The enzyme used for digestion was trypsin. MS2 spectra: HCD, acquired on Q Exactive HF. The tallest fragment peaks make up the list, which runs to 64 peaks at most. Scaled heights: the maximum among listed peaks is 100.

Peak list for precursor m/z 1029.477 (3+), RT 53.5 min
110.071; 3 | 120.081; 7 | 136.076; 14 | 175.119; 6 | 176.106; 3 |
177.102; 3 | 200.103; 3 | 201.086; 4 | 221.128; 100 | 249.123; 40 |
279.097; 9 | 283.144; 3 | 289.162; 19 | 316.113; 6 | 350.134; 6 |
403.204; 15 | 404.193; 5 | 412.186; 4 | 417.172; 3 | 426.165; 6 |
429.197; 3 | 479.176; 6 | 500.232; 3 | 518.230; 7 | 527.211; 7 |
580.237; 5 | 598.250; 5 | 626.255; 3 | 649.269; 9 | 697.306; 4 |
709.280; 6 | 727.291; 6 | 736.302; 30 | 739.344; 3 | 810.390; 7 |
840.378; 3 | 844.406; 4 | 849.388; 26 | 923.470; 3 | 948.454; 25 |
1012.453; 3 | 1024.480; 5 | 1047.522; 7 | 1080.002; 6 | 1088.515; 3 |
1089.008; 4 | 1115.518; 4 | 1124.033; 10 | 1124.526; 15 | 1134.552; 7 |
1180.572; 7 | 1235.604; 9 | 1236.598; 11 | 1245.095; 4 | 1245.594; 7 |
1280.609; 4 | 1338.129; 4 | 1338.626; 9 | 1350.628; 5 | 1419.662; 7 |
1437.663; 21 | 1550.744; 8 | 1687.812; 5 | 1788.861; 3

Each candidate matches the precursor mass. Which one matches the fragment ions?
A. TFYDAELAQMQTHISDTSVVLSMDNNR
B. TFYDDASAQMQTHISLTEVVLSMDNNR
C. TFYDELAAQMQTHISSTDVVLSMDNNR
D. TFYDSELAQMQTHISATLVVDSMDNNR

A = TFYDAELAQMQTHISDTSVVLSMDNNR. Matched b and y ions per candidate: 31 for A, 15 for B, 25 for C and 13 for D.

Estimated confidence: 0.99
Peaks accounted for: 221.128 a2 | 249.123 b2 | 736.302 y6 | 849.388 y7 | 948.454 y8 | 1437.663 y13 | 289.162 y2 | 1124.526 y20²⁺ iso1 | 403.204 y3 | 136.076 Imm-Y | 1236.598 y11 iso1 | 1124.033 y20²⁺ | 1235.604 y11 | 649.269 y5 | 1338.626 y24²⁺ iso1 | 279.097 internal YD | 1550.744 y14 | 1180.572 y21²⁺ | 527.211 b4 | 1134.552 y10 | 120.081 Imm-F | 1245.594 y22²⁺ iso1 | 518.230 y4 | 1047.522 y9 | 1419.662 y25²⁺ | 727.291 b6 | 350.134 internal YDA | 175.119 y1 | 479.176 internal YDAE | 1080.002 y19-NH3²⁺ | 709.280 b6-H2O | 426.165 internal FYD | 316.113 internal DAE | 1350.628 y12 | 1024.480 y18²⁺ | 1687.812 y15 | 598.250 b5 | 580.237 b5-H2O | 1089.008 y19²⁺ iso1 | 1338.129 y24²⁺ | 1280.609 y23²⁺ | 1245.095 y22²⁺ | 201.086 internal AE | 844.406 y15²⁺ | 412.186 b3 | 1115.518 y20-NH3²⁺ | 840.378 b7 | 429.197 internal DAEL | 200.103 internal AQ | 110.071 Imm-H | 1088.515 y19²⁺ | 1788.861 y16